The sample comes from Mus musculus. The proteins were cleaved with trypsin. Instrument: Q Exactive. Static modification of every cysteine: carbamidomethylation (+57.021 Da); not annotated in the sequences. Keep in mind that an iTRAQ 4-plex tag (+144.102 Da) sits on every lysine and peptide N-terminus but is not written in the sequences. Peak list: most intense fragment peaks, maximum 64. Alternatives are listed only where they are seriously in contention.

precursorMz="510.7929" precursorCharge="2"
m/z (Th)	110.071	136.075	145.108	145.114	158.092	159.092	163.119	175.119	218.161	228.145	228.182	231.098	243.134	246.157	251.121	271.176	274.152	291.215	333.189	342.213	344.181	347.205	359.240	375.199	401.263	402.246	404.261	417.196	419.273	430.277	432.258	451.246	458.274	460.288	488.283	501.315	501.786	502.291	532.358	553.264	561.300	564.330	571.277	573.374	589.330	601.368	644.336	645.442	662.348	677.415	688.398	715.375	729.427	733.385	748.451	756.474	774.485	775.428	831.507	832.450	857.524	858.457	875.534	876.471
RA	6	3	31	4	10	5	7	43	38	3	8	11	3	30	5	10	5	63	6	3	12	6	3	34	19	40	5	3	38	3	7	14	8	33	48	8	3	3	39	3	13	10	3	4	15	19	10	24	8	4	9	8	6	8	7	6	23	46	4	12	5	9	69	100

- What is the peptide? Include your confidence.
  TSVETALR
Match confidence: 99%

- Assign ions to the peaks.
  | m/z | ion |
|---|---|
| 175.119 | y1+ |
| 359.240 | y3+ |
| 460.288 | y4+ |
| 589.330 | y5+ |
| 688.398 | y6+ |
| 775.428 | y7+ |
| 246.157 | b1+ |
| 333.189 | b2+ |
| 432.258 | b3+ |
| 561.300 | b4+ |
| 662.348 | b5+ |
| 733.385 | b6+ |
| 158.092 | y1-NH3+ |
| 271.176 | y2-NH3+ |
| 342.213 | y3-NH3+ |
| 644.336 | b5-H2O+ |
| 715.375 | b6-H2O+ |
| 218.161 | a1+ |
| 404.261 | a3+ |
| 501.786 | p-H2O++ |
| 417.196 | int(SVET) |
| 145.108 | cleaved tag |
| 502.291 | p-H2O++ iso1 |